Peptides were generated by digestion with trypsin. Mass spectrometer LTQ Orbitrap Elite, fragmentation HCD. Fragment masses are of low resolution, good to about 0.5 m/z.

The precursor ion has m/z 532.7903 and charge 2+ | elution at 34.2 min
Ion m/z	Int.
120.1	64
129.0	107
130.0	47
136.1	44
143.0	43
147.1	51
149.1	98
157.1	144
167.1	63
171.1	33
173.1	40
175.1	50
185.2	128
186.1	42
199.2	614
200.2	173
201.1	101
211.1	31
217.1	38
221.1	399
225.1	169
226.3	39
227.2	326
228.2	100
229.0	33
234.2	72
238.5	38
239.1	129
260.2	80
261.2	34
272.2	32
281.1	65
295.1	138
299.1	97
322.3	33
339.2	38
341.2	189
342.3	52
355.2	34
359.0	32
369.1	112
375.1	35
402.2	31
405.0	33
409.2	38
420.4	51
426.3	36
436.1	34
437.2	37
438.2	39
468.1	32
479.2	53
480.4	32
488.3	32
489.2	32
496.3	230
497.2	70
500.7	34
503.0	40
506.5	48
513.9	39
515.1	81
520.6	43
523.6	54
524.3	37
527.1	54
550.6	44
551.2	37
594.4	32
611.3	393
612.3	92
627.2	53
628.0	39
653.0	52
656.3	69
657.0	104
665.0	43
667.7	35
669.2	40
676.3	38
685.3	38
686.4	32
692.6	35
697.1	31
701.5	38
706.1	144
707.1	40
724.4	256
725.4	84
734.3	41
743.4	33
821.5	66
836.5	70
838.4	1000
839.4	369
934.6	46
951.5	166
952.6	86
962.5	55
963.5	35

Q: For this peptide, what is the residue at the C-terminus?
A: Arginine [R].

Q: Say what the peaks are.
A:
- F immonium, 120.1
- y1-18, 157.1
- y1, 175.1
- a2, 199.2
- b2, 227.2
- y2, 322.3
- b3, 341.2
- y3, 409.2
- y4, 496.3
- y4 iso1, 497.2
- y5, 611.3
- y5 iso1, 612.3
- b6, 656.3
- y6, 724.4
- b7, 743.4
- y7-17, 821.5
- y7, 838.4
- y7 iso1, 839.4
- y8, 951.5
- y8 iso1, 952.6

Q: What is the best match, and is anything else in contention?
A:
1. ILNIDSSFR (confidence 0.99)

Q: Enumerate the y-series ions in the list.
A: y1, y2, y3, y4, y5, y6, y7 and y8.

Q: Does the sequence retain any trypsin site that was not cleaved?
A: Count: 0.

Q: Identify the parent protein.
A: cellulase (Ccel_1241, B8I0M2, Ruminiclostridium cellulolyticum), residues 586 to 594.